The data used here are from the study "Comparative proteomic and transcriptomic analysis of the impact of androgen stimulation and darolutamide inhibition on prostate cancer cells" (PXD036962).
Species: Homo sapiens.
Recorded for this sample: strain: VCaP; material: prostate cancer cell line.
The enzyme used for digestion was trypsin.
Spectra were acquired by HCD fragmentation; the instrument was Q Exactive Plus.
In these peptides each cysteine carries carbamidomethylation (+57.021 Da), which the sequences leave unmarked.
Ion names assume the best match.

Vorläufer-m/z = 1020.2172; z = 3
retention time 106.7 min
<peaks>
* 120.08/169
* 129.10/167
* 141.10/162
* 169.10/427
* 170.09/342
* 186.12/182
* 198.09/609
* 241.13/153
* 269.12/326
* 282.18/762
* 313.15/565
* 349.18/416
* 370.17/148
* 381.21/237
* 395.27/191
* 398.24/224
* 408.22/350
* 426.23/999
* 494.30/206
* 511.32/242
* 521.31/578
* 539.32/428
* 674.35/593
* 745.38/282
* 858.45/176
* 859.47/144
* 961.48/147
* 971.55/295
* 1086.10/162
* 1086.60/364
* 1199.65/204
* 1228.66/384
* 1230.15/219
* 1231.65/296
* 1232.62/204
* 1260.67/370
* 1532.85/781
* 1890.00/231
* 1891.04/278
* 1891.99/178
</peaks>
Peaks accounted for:
- 349.18: y3 +SSR
- 674.35: y6 +PLD
- 745.38: y7 +A
- 858.45: y8 +L
- 971.55: y9 +L
- 1086.60: y10 +D
- 1199.65: y11 +L
- 1532.85: y14 +PHV
- 1260.67: y23^2+
- 313.15: b4
- 426.23: b5 +L
- 539.32: b6 +L
- 1228.66: y23-CH4SO^2+
- 408.22: b5-H2O
- 521.31: b6-H2O
- 398.24: a5
- 511.32: a6
- 141.10: int. PA-CO
- 169.10: int. PA
- 282.18: int. PAL
- 395.27: int. PALL
- 120.08: immonium F
Matches:
- GSPALLPSTPTM(ox)PLFPHVLDLLAPLDSSR	0.90
Modified residues: oxidation on M12
Elemental formula: C139H224N34O41S
Error: +2.9 ppm
Backbone bonds with an ion: 11 of 28
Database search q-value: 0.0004
From protein: Zinc finger CCCH domain-containing protein 7B (ZC3H7B, Q9UGR2)
Residues: 216-244
Species: Homo sapiens
Observed mass: 3057.630 Da